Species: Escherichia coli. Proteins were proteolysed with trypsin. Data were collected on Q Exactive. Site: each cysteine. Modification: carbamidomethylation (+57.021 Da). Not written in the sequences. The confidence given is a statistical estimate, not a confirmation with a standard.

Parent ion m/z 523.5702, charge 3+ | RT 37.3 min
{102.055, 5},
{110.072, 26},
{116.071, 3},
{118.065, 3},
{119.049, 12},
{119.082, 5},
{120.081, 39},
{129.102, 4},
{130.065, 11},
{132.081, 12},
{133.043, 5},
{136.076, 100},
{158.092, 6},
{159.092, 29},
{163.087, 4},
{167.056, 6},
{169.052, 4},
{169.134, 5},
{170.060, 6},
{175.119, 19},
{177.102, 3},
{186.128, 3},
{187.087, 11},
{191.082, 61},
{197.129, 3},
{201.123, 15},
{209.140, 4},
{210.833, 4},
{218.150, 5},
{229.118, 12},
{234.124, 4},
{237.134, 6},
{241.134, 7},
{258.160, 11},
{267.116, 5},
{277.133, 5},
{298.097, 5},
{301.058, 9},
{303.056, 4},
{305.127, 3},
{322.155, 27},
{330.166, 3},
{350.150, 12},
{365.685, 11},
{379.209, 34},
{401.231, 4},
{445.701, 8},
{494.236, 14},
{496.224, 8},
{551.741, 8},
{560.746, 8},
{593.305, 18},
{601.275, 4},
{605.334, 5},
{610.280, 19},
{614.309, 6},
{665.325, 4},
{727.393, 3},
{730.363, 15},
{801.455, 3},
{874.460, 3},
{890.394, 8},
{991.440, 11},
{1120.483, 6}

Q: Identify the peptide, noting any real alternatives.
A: YWVETCHVDGFR - 0.99

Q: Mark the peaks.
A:
ion	m/z
imm. E	102.055
imm. H	110.072
imm. F	120.081
imm. C(cam)	133.043
imm. Y	136.076
y1-NH3	158.092
imm. W	159.092
y1	175.119
internal VE-CO	201.123
internal HV-CO	209.140
internal VE	229.118
internal HV	237.134
internal CH	298.097
a2	322.155
internal VET	330.166
b2	350.150
y6 2+	365.685
y3	379.209
y7 2+	445.701
y4	494.236
y8 2+	496.224
y9-H2O 2+	551.741
y9 2+	560.746
y5	593.305
y10-H2O 2+	601.275
y10 2+	610.280
y6	730.363
y7	890.394
y8	991.440
y9	1120.483

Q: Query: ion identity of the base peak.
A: The peak at m/z 136.076 is imm. Y: the immonium ion of tyrosine.

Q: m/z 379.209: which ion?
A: The peak at m/z 379.209 is assigned to y3, which represents the last 3 residues (GFR), charge 1+.

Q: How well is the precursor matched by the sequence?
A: The theoretical m/z is 523.5699, which gives an error of +0.6 ppm.

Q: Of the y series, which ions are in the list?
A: y1, y3, y4, y5, y6, y7, y8, y9 and y10.